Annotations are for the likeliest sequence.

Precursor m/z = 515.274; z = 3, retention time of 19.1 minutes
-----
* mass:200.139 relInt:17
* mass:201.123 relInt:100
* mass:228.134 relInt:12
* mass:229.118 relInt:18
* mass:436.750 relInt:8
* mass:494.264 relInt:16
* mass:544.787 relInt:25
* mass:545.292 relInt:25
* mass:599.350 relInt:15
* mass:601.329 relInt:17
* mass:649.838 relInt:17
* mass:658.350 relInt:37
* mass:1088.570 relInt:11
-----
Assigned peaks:
- 200.14: LN-CO internal
- 201.12: a(2)
- 228.13: LN internal
- 229.12: b(2)
- 436.75: y(7)(2+)
- 494.26: y(8)(2+)
- 544.79: y(9)(2+)
- 545.29: y(9)(2+)+i
- 601.33: y(10)(2+)
- 649.84: y(11)-NH3(2+)
- 658.35: y(11)(2+)
- 1088.57: y(9)
Peptide: DLNLTDAQKQ[+0.9840]QIR, 30%; alternatively DLNLTDAQKQQ[+0.9840]IR, 30%; alternatively DLNLTDAQ[+0.9840]KQQIR, 25%
The site of the modification is ambiguous.
Source protein: Periplasmic chaperone Spy (spy, Q8XDZ4) | Protein's organism: Escherichia coli | Measured neutral mass: 1542.800 Da

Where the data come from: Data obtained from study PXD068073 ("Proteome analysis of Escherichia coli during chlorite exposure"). The material is from Escherichia coli. The proteins underwent trypsin digestion. The instrument in this experiment was Orbitrap Astral.